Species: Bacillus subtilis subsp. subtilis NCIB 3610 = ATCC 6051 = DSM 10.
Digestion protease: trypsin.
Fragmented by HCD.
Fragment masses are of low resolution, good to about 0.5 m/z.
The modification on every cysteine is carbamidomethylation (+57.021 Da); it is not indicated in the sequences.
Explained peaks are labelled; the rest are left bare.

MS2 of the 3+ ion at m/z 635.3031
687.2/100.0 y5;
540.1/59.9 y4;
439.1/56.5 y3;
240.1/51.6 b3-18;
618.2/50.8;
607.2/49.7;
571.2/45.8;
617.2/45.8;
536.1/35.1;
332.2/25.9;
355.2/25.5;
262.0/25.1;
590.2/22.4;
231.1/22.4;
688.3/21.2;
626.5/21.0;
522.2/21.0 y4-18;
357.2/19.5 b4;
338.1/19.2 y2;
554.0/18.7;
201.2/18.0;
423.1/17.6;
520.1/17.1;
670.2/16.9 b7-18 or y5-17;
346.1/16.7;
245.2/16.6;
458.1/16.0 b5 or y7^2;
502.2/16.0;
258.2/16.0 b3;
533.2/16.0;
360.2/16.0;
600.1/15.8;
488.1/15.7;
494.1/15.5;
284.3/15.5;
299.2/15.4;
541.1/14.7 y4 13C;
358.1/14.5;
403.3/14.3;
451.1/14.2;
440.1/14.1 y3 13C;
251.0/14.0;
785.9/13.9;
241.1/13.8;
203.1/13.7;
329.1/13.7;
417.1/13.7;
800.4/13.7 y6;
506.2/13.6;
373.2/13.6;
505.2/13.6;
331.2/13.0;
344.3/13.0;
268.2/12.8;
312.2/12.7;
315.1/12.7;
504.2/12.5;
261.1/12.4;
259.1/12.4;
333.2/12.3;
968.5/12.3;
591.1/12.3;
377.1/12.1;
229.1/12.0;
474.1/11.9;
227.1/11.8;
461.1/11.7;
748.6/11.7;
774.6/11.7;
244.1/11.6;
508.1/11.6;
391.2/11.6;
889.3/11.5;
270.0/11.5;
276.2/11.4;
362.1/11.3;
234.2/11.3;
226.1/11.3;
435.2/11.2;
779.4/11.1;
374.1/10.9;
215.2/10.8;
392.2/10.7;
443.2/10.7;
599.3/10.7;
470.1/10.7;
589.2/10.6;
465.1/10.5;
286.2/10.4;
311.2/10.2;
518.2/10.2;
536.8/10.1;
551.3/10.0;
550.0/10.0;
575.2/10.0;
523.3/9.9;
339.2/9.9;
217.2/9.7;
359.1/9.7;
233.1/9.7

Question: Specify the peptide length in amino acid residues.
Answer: Its length is 17 residues.

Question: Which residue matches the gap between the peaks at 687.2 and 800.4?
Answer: The peaks are 113.2 apart, matching leucine or isoleucine (L/I) with residue mass 113.1.

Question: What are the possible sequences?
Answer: GTVVTETADDDLFTTYR (confidence 99%)

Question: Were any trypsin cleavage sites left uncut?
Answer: Count: 0.

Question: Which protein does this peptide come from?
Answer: Stage III sporulation protein AH (spoIIIAH, P49785), residues 94 to 110.